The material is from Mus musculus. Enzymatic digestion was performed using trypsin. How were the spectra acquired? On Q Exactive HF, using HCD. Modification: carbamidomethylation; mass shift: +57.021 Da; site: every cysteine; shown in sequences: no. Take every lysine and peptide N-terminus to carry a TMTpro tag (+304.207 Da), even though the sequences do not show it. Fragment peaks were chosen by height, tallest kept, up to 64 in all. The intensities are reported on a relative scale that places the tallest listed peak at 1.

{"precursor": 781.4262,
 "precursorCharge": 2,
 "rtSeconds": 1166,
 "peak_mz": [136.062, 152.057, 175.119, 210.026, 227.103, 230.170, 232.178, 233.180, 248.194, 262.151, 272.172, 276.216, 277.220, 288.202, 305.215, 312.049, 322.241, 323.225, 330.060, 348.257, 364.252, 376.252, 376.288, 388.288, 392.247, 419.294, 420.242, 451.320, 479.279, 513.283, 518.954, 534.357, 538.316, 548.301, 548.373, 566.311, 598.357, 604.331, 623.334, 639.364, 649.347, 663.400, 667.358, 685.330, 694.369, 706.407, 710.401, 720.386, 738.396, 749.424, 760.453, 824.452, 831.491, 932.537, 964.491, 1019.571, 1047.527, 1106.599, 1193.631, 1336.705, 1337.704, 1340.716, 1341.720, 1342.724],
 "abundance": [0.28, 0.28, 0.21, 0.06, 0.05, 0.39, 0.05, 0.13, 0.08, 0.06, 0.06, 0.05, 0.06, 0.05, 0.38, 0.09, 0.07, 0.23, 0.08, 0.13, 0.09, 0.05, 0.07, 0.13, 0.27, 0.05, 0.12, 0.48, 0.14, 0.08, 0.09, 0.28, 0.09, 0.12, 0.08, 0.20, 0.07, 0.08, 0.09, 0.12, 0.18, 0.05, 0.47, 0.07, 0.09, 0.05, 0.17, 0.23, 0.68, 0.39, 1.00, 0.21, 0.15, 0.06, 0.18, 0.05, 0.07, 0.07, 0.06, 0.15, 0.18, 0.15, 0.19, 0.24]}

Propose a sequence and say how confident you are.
{"SSSTAPEM(+15.99)K": "very strong"}

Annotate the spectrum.
305.215: intact tag | 364.252: a1 | 392.247: b1 | 451.320: y1 | 479.279: b2 | 534.357: y2-64 | 538.316: a3 | 548.301: b3-18 | 566.311: b3 | 598.357: y2 | 639.364: a4 | 649.347: b4-18 | 663.400: y3-64 | 667.358: b4 | 710.401: a5 | 720.386: b5-18 | 738.396: b5 | 749.424: precursor-64^2+ | 760.453: y4-64 | 824.452: y4 | 831.491: y5-64 | 932.537: y6-64 | 964.491: b7 | 1019.571: y7-64 | 1047.527: b8-64 | 1106.599: y8-64

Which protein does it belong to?
Transcription factor 20 (Tcf20, Q9EPQ8), residues 853 to 861.